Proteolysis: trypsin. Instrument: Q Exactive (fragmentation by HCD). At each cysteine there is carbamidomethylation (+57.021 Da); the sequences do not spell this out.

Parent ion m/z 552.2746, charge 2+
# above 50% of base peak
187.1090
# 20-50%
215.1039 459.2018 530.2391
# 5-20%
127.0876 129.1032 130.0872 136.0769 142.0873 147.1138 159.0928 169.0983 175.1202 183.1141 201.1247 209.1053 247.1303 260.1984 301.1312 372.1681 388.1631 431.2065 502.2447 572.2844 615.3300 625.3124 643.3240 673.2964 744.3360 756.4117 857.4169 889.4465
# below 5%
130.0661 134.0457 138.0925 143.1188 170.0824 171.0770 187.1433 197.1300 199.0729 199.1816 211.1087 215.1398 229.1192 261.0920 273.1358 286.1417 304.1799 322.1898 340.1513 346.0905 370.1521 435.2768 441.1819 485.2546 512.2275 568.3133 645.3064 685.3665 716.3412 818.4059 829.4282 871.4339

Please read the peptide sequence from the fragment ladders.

For precursor m/z 552.2746 and charge 2+: neutral mass 1102.535 Da.

y series, reading in from the C-terminus, initial value water plus a proton (19.018):
y1 134.0457: +115.0279 = D
y2 247.1303: +113.0846 = L/I
y(n) 568.3133: +321.1830 = unidentified residues
y(n) 818.4059: +250.0926 = a gap that could be S + Y
y(n) 889.4465: +71.0406 = A
Going from the last y ion to the whole peptide (MH+): 214.10 = a gap that could be D + V

b ions read from the N-terminal end; the starting point is a proton (1.007):
b2 215.1039: +214.0966 = a gap that could be D + V
b3 286.1417: +71.0378 = A
b(n) 673.2964: +387.1547 = unidentified residues
b(n) 744.3360: +71.0396 = A
b(n) 857.4169: +113.0809 = L/I
From the end of the b ladder to the whole peptide (MH+, less water): 228.11 = a gap that could be D + L/I, or E + V

Given the precursor mass, the b ion at 673.2964 and the y ion at 568.3133 break bonds that are 137.06 apart: H

Result: [214.0966 Da]A[250.0926 Da]HALLD, incomplete where a mass is shown. Leu and Ile weigh the same, so both are written L.

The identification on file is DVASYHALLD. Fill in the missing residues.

The gap of 214.0966 is DV, calculated 214.095.
The gap of 250.0926 is SY, calculated 250.095.
Its calculated mass is 1102.529 Da, and the precursor gives 1102.535.

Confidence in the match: confident, 99%
Fragment matches: 187.1090: a2; 215.1039: b2; 459.2018: ASYH internal; 744.3360: b7; 136.0769: Imm-Y; 857.4169: b8; 388.1631: SYH internal; 247.1303: y2; 673.2964: b6; 889.4465: y8; 372.1681: YHA internal; 134.0457: y1; 322.1898: HAL internal; 286.1417: b3; 568.3133: y5; 716.3412: a7; 645.3064: a6; 229.1192: y2-18; 370.1521: SYH-18 internal; 485.2546: YHAL internal; 435.2768: HALL internal; 829.4282: a8; 818.4059: y7; 871.4339: y8-18